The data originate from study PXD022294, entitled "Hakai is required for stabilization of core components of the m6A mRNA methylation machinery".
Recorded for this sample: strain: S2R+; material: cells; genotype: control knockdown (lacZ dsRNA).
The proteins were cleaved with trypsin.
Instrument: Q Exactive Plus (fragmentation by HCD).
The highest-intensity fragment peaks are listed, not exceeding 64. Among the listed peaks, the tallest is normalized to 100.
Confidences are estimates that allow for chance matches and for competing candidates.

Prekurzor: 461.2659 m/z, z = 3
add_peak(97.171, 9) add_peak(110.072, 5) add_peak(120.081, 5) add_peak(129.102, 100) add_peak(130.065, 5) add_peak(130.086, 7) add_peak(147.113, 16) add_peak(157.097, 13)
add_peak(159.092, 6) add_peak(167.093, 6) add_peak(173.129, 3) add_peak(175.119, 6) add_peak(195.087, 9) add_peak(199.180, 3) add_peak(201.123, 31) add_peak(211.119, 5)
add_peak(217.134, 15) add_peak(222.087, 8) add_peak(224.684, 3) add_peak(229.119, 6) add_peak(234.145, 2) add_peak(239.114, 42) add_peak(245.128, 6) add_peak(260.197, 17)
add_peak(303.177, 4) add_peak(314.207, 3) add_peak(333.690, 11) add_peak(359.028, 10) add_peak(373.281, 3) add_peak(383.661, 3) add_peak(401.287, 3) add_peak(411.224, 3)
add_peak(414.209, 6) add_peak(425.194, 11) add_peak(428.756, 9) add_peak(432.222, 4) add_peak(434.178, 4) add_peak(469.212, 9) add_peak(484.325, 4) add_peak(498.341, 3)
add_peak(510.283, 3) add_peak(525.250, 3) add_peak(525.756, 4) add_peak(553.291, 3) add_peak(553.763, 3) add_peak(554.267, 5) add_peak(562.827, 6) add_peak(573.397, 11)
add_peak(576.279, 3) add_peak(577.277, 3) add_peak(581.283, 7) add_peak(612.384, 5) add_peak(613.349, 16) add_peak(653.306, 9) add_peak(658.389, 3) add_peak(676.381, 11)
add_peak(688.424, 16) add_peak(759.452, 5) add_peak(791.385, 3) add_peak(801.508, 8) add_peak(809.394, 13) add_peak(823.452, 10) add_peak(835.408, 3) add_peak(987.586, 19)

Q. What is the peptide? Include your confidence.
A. GVTHWLDISIIK, 99%

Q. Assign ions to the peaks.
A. [(147.113, "y1"), (260.197, "y2"), (373.281, "y3"), (573.397, "y5"), (688.424, "y6"), (801.508, "y7"), (987.586, "y8"), (562.827, "y9++"), (613.349, "y10++"), (157.097, "b2"), (581.283, "b5"), (809.394, "b7"), (130.086, "y1-NH3"), (791.385, "b7-H2O"), (129.102, "a2"), (553.291, "a5"), (173.129, "internal VT-CO"), (201.123, "internal VT"), (211.119, "internal TH-CO"), (229.119, "internal LD"), (239.114, "internal TH"), (314.207, "internal ISI"), (425.194, "internal THW"), (110.072, "imm. H"), (159.092, "imm. W")]

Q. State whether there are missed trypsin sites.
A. Missed sites: 0.

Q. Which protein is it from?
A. Protein unc-13 homolog 4B (stac, Q9VBY8), residues 670 to 681.